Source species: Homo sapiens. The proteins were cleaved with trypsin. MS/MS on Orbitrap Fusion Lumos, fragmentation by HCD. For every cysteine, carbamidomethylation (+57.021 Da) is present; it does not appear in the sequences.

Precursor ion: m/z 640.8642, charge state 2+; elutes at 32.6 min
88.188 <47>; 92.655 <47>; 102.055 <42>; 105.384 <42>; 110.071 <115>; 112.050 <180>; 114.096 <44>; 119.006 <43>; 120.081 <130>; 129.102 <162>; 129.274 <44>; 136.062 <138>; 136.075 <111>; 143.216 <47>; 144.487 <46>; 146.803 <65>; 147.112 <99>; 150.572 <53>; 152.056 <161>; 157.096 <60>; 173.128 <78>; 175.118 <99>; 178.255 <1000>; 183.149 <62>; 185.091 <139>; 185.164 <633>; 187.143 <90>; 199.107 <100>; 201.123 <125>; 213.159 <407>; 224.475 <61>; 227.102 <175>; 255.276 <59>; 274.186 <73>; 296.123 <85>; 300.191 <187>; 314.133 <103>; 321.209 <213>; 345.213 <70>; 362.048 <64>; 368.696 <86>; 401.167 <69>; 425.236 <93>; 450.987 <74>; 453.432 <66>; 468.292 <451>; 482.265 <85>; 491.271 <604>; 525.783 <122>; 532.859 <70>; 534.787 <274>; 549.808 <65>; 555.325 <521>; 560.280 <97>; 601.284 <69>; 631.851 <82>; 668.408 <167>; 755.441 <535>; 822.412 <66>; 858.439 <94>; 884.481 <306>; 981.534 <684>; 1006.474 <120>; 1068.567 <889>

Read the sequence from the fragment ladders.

With a charge of 2+, the precursor at m/z 640.8642 amounts to 1279.714 Da as a neutral molecule.

We read the y series from the C-terminus, starting from water plus a proton (19.018):
y1 175.118: +156.100 = R
y2 274.186: +99.068 = V
y4 468.292: +194.106 = a mass that would fit P + P
y5 555.325: +87.033 = S
y6 668.408: +113.083 = L/I
y7 755.441: +87.033 = S
y8 884.481: +129.040 = E
y9 981.534: +97.053 = P
y10 1068.567: +87.033 = S
Mass difference, last y ion to MH+: 212.15 = a mass that would fit L/I + V

b-ion ladder, read starting at the N-terminus, from a single proton (1.007):
b2 213.159: +212.152 = a mass that would fit L/I + V
b3 300.191: +87.032 = S

These steps get as far as (212.152 Da)SPESLS(194.106 Da)VR, leaving the gaps open. I and L are not distinguished.

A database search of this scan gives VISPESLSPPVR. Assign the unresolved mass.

212.152: VI, 212.152 by calculation
194.106: PP, 194.106 by calculation
Calculated mass 1279.714 Da; observed 1279.714 Da.

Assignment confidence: 0.99
Identified fragments: 175.12 -> y1, 274.19 -> y2, 468.29 -> y4, 555.33 -> y5, 668.41 -> y6, 755.44 -> y7, 884.48 -> y8, 981.53 -> y9, 491.27 -> y9++, 1068.57 -> y10, 534.79 -> y10++, 213.16 -> b2, 300.19 -> b3, 482.27 -> y9-H2O++, 525.78 -> y10-H2O++, 185.16 -> a2, 157.10 -> int(SP-CO), 173.13 -> int(IS-CO), 185.09 -> int(SP), 199.11 -> int(PE-CO), 201.12 -> int(IS), 227.10 -> int(PE), 296.12 -> int(SPE-H2O), 314.13 -> int(SPE), 401.17 -> int(SPES), 102.06 -> immonium E